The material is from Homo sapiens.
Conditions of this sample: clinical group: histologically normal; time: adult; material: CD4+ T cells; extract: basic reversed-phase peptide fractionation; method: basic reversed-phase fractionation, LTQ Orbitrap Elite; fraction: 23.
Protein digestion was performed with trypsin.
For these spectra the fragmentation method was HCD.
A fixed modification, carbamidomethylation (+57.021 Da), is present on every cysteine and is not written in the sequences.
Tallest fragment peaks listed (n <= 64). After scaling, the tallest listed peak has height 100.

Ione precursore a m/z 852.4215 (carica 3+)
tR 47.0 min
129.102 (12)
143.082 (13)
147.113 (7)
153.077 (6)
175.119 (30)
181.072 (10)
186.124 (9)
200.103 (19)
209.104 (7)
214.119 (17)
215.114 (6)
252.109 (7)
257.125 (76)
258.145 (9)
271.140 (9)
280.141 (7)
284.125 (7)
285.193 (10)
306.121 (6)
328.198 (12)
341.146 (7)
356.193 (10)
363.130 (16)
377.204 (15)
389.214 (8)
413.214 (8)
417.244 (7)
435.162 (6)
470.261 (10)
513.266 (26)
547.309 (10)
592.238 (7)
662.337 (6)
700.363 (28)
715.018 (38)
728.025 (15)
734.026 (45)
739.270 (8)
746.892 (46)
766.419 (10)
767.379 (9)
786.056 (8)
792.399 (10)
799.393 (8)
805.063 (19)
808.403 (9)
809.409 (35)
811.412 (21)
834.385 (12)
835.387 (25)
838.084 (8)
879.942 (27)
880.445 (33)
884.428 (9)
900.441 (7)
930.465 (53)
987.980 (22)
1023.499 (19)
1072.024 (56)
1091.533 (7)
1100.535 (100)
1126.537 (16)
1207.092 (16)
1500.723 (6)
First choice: [Carbamyl]-VGGVGPADTHEPLRPEAEPGELER 99%
PTMs: carbamylation on the N-terminus
Monoisotopic mass: 2554.2412 Da
Precursor error: +0.6 ppm
Explained intensity: 61%
Fragment annotation: y1 = 175.119, y3 = 417.244, y6 = 700.363, y8 = 900.441, y10 = 1126.537, y13++ = 746.892, y14++ = 811.412, y15++ = 879.942, y16++ = 930.465, y17++ = 987.980, y18++ = 1023.499, y19++ = 1072.024, y20++ = 1100.535, y22+++ = 786.056, y23++ = 1207.092, y23+++ = 805.063, b1 = 143.082, b2 = 200.103, b3 = 257.125, b4 = 356.193, b5 = 413.214, y20-H2O++ = 1091.533, a4 = 328.198, internal GGV = 214.119, internal GGVG = 271.140, internal PAD = 284.125, internal GPAD = 341.146, y15++ iso1 = 880.445